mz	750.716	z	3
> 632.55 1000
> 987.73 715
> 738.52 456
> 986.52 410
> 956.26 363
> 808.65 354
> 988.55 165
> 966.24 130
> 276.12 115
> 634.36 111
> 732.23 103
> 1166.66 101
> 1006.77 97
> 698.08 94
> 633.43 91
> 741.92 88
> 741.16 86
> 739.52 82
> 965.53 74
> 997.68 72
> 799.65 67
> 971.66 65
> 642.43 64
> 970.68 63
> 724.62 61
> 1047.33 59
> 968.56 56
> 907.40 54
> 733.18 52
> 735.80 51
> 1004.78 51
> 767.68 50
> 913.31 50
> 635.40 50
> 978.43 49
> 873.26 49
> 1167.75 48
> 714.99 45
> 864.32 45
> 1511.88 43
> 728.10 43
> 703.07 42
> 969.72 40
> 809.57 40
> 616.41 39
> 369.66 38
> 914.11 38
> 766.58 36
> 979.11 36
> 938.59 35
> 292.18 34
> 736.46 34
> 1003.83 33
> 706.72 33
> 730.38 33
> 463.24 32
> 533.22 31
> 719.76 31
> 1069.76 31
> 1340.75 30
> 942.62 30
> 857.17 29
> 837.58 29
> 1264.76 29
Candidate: VYGK(cm)EPPGTPPMTVPHLDTR
Chance of being right: 70%
Interpreted peaks: [(276.12, "y2+"), (292.18, "a3+"), (632.55, "y11++"), (732.23, "b6+"), (733.18, "b6+ 13C"), (738.52, "y6+"), (739.52, "y6+ 13C"), (808.65, "y15++"), (837.58, "y7+"), (873.26, "y16++"), (938.59, "y8+"), (966.24, "y17++"), (987.73, "b9+ or b18++"), (1069.76, "y9+"), (1166.66, "y10+"), (1167.75, "y10+ 13C")]

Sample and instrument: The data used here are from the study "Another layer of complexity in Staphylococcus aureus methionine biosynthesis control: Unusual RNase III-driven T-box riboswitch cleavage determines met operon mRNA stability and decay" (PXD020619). Species: Staphylococcus aureus subsp. aureus str. Newman. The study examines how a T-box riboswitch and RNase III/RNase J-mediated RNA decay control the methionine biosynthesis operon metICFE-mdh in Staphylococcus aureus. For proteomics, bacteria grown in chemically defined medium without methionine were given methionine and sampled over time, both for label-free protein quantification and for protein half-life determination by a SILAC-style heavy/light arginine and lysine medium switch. Conditions of this sample: strain: Newman; material: cells; medium: chemically defined medium without methionine; treatment: methionine addition after methionine deprivation; dose: 10 mM methionine; time: 240 min after methionine addition; method: Orbitrap Elite, label-free. The protease used was trypsin. Fragmented using CID. Fragments were measured at unit resolution, so match them within 0.5 m/z.